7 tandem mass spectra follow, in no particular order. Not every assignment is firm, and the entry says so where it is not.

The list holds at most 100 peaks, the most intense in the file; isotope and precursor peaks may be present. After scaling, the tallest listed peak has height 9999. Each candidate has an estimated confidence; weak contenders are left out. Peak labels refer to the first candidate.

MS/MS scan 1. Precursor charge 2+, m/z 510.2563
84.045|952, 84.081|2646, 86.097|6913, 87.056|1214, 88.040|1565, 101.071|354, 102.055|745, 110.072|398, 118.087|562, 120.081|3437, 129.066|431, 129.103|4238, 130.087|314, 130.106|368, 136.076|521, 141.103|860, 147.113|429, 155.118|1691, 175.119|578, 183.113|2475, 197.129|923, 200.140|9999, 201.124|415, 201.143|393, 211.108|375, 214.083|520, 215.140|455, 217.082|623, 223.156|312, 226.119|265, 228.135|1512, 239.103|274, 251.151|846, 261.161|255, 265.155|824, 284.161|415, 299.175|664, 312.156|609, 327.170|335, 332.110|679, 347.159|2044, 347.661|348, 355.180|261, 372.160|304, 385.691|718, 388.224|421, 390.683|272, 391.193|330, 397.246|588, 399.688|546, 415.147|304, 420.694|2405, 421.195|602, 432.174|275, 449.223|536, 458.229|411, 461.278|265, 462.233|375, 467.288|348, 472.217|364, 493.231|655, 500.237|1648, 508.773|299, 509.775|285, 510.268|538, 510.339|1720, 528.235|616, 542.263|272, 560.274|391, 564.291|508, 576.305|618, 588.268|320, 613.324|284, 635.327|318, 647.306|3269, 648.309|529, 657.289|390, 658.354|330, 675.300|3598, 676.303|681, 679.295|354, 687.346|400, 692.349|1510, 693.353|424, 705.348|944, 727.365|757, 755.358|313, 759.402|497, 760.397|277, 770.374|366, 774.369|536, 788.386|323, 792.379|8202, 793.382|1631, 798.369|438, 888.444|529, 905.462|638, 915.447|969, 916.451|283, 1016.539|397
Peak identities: 175.119 [y1 +R]; 705.348 [y6]; 792.379 [y7 +S]; 905.462 [y8 +L]; 228.135 [b2 +NL]; 774.369 [y7-H2O]; 888.444 [y8-NH3]; 211.108 [b2-NH3]; 87.056 [a1]; 200.140 [a2]; 86.097 [immonium L/I]; 201.143 [a2 M+1]; 793.382 [y7 M+1]
Best candidate: NLSN[Deamidated]NTSIR, low, 50% / NLSNN[Deamidated]TSIR, low, 40%

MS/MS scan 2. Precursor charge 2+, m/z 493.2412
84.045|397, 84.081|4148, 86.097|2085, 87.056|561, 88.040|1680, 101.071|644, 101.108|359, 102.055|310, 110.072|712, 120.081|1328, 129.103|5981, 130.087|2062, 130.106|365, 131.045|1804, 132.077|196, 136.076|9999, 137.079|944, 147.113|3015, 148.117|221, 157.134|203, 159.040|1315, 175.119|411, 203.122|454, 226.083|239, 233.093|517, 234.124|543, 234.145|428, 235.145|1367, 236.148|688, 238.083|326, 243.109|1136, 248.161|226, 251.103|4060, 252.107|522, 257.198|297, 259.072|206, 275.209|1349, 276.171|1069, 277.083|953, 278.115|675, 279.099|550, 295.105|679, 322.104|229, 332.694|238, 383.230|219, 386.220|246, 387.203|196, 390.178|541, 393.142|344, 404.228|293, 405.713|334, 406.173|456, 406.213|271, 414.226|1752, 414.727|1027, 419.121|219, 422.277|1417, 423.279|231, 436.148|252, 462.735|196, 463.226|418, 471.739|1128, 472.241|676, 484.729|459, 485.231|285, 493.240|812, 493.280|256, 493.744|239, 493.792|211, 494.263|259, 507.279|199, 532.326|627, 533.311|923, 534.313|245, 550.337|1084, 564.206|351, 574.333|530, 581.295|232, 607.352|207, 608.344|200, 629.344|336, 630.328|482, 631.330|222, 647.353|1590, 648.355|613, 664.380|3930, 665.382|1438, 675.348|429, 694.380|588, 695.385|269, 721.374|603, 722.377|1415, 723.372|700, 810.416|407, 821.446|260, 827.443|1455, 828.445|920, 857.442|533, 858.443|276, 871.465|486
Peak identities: 147.113 [y1 +K]; 275.209 [y2 +K]; 422.277 [y3 +F]; 550.337 [y4 +Q]; 664.380 [y5 +N]; 332.694 [y5²⁺]; 827.443 [y6 +Y]; 414.226 [y6²⁺]; 129.103 [y1-H2O]; 130.087 [y1-NH3]; 257.198 [y2-H2O]; 532.326 [y4-H2O]; 533.311 [y4-NH3]; 647.353 [y5-NH3]; 810.416 [y6-NH3]; 405.713 [y6-NH3²⁺]; 390.178 [NQF internal]; 404.228 [QFK internal]; 406.173 [YNQ internal]; 84.045 [immonium Q-NH3]; 84.081 [immonium K-NH3]; 87.056 [immonium N]; 88.040 [immonium D]; 101.071 [immonium Q]; 101.108 [immonium K]; 120.081 [immonium F]; 136.076 [immonium Y]; 130.106 [y1-H2O M+1]; 137.079 [immonium Y M+1]; 148.117 [y1 M+1]; 406.213 [y6-NH3²⁺ M+1]; 414.727 [y6²⁺ M+1]; 423.279 [y3 M+1]; 534.313 [y4-NH3 M+1]; 648.355 [y5-NH3 M+1]; 665.382 [y5 M+1]; 828.445 [y6 M+1]
Best candidate: [Acetyl]-DYNQFKK isolated at M+1, fairly high, 90%

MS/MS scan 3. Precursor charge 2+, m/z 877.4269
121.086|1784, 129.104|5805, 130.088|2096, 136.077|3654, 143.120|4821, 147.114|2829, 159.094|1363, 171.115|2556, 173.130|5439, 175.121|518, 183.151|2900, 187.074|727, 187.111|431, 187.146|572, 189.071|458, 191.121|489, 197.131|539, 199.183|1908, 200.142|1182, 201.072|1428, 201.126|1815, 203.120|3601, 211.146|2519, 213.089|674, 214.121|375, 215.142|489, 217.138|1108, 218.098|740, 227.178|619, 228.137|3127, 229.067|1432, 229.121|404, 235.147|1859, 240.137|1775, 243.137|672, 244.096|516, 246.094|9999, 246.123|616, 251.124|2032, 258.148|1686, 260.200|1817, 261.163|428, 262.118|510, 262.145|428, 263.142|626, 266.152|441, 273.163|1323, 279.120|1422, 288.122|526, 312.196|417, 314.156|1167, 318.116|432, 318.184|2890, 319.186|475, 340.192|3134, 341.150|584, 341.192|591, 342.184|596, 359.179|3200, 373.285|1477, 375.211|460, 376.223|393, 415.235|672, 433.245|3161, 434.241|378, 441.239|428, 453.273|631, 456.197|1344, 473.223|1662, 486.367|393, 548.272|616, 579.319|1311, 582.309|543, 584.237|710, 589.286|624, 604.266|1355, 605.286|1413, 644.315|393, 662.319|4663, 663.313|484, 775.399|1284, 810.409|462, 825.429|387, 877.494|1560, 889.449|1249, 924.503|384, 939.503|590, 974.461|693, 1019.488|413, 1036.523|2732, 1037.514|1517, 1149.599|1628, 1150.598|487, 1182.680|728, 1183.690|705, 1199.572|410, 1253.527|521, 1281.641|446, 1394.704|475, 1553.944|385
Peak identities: 147.114 [y1 +K]; 376.223 [y3 +TQ]; 433.245 [y4 +G]; 548.272 [y5 +D]; 662.319 [y7 +GG]; 775.399 [y8 +I]; 889.449 [y9 +N]; 1036.523 [y10 +F]; 1149.599 [y11 +I]; 1394.704 [y13 +NM]; 246.094 [b2 +MN]; 359.179 [b3 +I]; 473.223 [b4 +N]; 604.266 [b5 +M]; 129.104 [y1-H2O]; 130.088 [y1-NH3]; 258.148 [y2-NH3]; 415.235 [y4-H2O]; 644.315 [y7-H2O]; 1019.488 [y10-NH3]; 229.067 [b2-NH3]; 456.197 [b4-NH3]; 218.098 [a2]; 228.137 [IGG internal]; 342.184 [NIN internal]; 375.211 [IFN internal]; 663.313 [y7 M+1]; 1037.514 [y10 M+1]; 1150.598 [y11 M+1]
Best candidate: MNINMIFNIGGDGTQK isolated at M+1, fairly high, 90%

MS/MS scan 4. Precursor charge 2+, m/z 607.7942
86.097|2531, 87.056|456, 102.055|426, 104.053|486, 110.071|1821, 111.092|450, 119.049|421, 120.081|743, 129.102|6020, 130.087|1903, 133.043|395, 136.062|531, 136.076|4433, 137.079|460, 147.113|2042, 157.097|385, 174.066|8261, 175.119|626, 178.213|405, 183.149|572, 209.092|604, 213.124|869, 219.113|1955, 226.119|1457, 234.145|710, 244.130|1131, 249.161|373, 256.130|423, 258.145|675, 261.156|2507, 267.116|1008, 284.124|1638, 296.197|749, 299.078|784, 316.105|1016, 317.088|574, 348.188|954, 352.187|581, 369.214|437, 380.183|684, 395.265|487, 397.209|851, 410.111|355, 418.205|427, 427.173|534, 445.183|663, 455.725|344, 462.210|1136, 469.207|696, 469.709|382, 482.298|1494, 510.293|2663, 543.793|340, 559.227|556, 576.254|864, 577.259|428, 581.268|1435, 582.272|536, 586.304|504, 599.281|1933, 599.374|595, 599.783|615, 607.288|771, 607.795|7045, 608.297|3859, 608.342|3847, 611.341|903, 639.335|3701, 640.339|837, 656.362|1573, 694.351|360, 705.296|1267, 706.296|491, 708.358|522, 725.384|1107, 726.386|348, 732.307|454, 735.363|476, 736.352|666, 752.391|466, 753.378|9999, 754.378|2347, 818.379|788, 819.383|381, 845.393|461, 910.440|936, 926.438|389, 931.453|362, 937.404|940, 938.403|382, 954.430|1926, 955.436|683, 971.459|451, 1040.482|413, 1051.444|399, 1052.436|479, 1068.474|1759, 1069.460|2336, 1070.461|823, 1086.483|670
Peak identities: 753.378 [y6]; 971.459 [y8 +M[Oxidation]A]; 1086.483 [y9 +D]; 244.130 [b2 +KD]; 462.210 [b4 +M[Oxidation]A]; 954.430 [b8]; 735.363 [y6-H2O]; 736.352 [y6-NH3]; 1068.474 [y9-H2O]; 1069.460 [y9-NH3]; 226.119 [b2-H2O]; 445.183 [b4-NH3]; 937.404 [b8-NH3]; 469.207 [b8-NH3²⁺]; 926.438 [a8]; 599.281 [precursor-NH3²⁺]; 607.795 [precursor²⁺]; 86.097 [immonium L/I]; 87.056 [immonium N]; 102.055 [immonium E]; 104.053 [immonium M]; 136.076 [immonium Y]; 137.079 [immonium Y M+1]; 469.709 [b8-NH3²⁺ M+1]; 599.783 [precursor-NH3²⁺ M+1]; 608.297 [precursor²⁺ M+1]; 754.378 [y6 M+1]; 938.403 [b8-NH3 M+1]; 955.436 [b8 M+1]; 1070.461 [y9-NH3 M+1]
Best candidate: KDM[Oxidation]ASNYKEL, fairly high, 90%

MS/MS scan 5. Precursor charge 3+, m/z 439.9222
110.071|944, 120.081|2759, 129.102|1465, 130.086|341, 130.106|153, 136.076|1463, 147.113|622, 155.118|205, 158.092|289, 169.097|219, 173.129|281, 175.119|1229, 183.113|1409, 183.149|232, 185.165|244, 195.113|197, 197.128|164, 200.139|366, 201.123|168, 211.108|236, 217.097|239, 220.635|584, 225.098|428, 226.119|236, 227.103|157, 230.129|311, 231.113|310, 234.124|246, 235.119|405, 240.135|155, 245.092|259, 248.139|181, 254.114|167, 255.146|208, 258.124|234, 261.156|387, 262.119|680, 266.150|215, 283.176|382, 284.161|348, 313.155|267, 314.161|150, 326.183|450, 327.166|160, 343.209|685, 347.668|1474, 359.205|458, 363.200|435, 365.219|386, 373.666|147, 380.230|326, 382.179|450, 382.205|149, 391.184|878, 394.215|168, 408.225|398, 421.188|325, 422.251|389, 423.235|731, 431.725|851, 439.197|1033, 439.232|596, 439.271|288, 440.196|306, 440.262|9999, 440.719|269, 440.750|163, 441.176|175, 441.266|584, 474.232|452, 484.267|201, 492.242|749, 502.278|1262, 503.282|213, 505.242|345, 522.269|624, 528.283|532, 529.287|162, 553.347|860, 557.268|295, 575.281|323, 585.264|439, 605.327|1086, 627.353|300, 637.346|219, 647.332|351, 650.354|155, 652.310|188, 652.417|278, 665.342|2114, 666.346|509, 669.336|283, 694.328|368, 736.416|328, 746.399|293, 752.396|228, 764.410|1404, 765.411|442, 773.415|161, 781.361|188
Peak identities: no assignments
Best candidate: not identified

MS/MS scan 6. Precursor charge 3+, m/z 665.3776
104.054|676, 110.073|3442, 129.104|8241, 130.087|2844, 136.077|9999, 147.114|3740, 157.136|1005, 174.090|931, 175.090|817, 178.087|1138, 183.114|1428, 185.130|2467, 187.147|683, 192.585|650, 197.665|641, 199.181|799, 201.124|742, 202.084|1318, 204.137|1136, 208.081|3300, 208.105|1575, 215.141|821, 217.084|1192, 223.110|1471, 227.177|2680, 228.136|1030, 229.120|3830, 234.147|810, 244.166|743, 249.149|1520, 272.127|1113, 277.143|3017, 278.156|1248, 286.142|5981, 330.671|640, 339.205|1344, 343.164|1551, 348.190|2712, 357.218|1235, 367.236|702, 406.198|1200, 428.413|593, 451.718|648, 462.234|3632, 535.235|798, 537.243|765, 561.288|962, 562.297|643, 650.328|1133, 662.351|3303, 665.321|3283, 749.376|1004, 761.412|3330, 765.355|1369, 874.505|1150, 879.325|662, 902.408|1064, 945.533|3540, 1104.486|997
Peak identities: no assignments
Best candidate: unassigned

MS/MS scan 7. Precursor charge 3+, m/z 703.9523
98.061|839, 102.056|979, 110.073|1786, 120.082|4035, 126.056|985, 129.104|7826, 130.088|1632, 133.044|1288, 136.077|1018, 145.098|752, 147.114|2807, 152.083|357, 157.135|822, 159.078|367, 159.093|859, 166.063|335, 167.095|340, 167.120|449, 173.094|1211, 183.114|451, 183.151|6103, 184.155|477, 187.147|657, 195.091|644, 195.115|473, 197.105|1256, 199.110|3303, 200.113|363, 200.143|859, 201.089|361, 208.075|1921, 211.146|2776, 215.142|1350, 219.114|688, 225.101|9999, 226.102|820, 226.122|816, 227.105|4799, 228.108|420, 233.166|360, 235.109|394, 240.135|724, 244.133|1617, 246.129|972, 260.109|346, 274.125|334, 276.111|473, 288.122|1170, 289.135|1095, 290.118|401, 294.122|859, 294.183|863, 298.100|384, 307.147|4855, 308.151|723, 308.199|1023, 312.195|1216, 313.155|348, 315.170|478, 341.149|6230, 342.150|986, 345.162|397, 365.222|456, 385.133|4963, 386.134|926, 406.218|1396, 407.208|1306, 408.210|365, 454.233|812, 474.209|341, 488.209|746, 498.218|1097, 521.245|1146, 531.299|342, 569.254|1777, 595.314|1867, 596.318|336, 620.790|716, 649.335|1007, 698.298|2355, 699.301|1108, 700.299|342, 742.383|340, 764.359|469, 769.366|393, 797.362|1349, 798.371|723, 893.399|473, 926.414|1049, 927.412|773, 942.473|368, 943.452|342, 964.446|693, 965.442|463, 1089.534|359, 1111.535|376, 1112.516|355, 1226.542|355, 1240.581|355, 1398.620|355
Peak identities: no assignments
Best candidate: no reliable match

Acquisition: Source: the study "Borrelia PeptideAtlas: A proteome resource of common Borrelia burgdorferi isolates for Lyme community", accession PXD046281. Organism: Borreliella burgdorferi.